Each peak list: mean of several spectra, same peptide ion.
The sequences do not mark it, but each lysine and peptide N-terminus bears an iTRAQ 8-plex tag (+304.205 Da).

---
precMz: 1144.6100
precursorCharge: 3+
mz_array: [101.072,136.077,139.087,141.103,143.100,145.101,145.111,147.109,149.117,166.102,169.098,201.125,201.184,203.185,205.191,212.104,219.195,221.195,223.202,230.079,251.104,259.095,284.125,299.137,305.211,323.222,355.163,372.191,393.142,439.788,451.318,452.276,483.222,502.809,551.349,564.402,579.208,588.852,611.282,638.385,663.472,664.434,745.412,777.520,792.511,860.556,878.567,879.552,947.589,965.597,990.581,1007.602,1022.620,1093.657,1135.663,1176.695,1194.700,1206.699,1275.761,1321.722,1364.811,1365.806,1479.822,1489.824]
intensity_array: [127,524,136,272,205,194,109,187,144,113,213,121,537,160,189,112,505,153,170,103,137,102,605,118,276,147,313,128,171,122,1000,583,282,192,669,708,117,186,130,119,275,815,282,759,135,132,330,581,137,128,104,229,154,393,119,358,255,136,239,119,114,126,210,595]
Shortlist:
#1 FVLLTSGATVADYNDAPADAQQSEVLK (99%)
Mods: only the fixed ones; Molecular formula: C138[13C]14H243N37[15N]2O50; Bond coverage: 19 of 26; Taxon: Escherichia coli
Ion assignments: 451.318: y1, 664.434: b3, 777.520: b4, 564.402: y2, 551.349: b2, 284.125: DAP internal, 1489.824: y11, 879.552: y5, 136.077: imm(Y), 1093.657: b8, 1176.695: b9-H2O, 878.567: b5, 355.163: DAPA internal, 483.222: PADAQ internal, 745.412: y11 2+, 305.211: tag ion, 663.472: y3, 141.103: AP-CO internal, 1194.700: b9, 1275.761: b10-H2O, 1007.602: y6, 169.098: AP internal, 393.142: DYN internal, 1022.620: b7, 947.589: b6-H2O, 1206.699: y8, 792.511: y4, 860.556: b5-H2O, 611.282: PADAQQ internal, 965.597: b6, 101.072: imm(Q), 1365.806: b11 13C, 201.125: TV internal, 1321.722: y9, 1135.663: y7, 1364.811: b11, 990.581: y6-NH3, 230.079: ND internal

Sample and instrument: The specimen is from Escherichia coli. Frag. method: HCD.